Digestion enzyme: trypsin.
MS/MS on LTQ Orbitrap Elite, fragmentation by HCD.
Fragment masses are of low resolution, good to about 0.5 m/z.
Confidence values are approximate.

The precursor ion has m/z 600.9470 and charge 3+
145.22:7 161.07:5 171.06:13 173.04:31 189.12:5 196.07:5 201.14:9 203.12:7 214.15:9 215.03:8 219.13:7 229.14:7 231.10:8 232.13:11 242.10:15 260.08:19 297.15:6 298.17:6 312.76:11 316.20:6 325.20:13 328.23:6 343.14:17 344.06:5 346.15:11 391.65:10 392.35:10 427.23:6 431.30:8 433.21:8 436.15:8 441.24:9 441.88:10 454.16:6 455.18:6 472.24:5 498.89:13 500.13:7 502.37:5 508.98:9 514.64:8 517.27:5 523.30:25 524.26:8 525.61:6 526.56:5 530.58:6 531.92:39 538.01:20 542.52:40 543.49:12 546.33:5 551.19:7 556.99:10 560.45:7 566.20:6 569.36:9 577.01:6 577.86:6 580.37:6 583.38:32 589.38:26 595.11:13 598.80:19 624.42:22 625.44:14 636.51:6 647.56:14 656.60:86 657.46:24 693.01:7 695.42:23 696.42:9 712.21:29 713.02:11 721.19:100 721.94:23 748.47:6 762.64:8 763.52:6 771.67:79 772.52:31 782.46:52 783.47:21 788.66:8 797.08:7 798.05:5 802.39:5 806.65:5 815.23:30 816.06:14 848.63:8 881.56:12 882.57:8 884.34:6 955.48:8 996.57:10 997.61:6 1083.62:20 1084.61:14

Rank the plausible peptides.
DGSTEDLSDVSATGYRK, 0.99

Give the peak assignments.
523.30 = y4; 624.42 = y5; 312.76 = y5^2; 695.42 = y6; 782.46 = y7; 881.56 = y8; 441.24 = y8^2; 996.57 = y9; 498.89 = y9^2; 1083.62 = y10; 542.52 = y10^2; 598.80 = y11^2; 656.60 = y12^2; 721.19 = y13^2; 771.67 = y14^2; 815.23 = y15^2; 173.04 = b2; 260.08 = b3; 589.38 = b12^2; 647.56 = y12-H2O^2; 242.10 = b3-H2O; 343.14 = b4-H2O; 472.24 = b5-H2O; 232.13 = a3; 595.11 = precursor-H2O^3; 524.26 = y4 M+1; 696.42 = y6 M+1; 783.47 = y7 M+1; 882.57 = y8 M+1; 997.61 = y9 M+1; 1084.61 = y10 M+1

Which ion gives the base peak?
Peak at m/z 721.19, assigned y13^2: the last 13 residues (EDLSDVSATGYRK), charge 2+.

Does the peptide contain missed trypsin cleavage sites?
1 found, after R16.